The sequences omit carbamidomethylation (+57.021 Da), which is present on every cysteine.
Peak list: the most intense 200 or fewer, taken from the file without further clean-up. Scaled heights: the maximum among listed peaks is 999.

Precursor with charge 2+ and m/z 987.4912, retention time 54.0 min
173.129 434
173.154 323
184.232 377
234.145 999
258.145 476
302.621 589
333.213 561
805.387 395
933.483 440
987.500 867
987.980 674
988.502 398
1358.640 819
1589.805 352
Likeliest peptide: SLGASTVFDYKDDEIVSK [highly likely, 90%]
Modified residues: none
Formula: C87H136N20O32
Calculated monoisotopic mass: 1972.9630 Da
Share of listed intensity explained: 54%
Organism: Aspergillus brasiliensis
Order taken from the database: S1-G3, A4-V7, F8-Y10, D12-I15, S17-K18
Annotation: 234.145 [y2 +SK], 333.213 [y3 +V], 805.387 [y7], 933.483 [y8 +K], 1358.640 [y11 +FDY], 258.145 [b3 +SLG], 173.129 [a2]

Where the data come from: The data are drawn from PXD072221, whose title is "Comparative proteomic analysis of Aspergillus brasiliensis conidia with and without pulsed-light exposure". The sample originates from Aspergillus brasiliensis CBS 101740. Recorded for this sample: strain: CBS 101740; material: conidia; treatment: pulsed light; dose: 1.24 J/cm2. Proteins were digested with trypsin. These spectra were measured on Q Exactive HF.